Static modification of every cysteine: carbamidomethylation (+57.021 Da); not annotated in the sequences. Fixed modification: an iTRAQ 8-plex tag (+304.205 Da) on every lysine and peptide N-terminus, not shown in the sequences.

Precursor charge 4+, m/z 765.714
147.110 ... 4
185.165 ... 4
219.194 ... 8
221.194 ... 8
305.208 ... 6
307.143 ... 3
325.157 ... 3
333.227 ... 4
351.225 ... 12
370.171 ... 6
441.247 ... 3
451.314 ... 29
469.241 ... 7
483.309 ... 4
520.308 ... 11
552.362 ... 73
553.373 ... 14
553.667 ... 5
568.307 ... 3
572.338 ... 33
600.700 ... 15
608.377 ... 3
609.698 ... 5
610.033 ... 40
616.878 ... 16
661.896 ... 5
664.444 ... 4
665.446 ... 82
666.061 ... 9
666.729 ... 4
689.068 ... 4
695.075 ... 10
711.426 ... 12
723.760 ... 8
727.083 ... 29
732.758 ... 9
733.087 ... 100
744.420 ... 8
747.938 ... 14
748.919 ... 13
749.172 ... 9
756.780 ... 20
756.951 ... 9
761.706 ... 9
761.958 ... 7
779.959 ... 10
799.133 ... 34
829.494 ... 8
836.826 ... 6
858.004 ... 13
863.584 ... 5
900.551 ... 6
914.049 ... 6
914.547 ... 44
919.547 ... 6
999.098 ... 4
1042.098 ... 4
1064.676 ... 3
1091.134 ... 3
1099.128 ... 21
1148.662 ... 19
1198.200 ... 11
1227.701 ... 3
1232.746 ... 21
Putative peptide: EKVTGAQVHVGIPASNVVITK
Estimated confidence: very high
Mods: only the fixed ones
Molecular formula: C116[13C]21H235N36[15N]3O38
Monoisotopic mass: 3058.8271 Da
Matched intensity: 70%
Explained peaks:
- y3^2+, 333.23
- int(PASN), 370.17
- y1, 451.31
- int(PASNV), 469.24
- b3^2+, 483.31
- b9^3+, 520.31
- y2, 552.36
- int(PASNVV), 568.31
- b11^3+, 572.34
- b12^3+, 610.03
- y9^2+, 616.88
- b7^2+, 661.90
- y3, 665.45
- b14^3+, 666.06
- b15^3+, 695.08
- b8^2+, 711.43
- b16^3+, 733.09
- b9^2+, 779.96
- b18^3+, 799.13
- b10^2+, 829.49
- b19^3+, 836.83
- b11^2+, 858.00
- y5, 863.58
- b12^2+, 914.55
- b15^2+, 1042.10
- b16^2+, 1099.13
- b17^2+, 1148.66
- b18^2+, 1198.20
- y9, 1232.75

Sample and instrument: Biological source: Phaeodactylum tricornutum. The sample: material: cells. Protein digestion was performed with trypsin. The experiment used LTQ Orbitrap Velos as its mass spectrometer.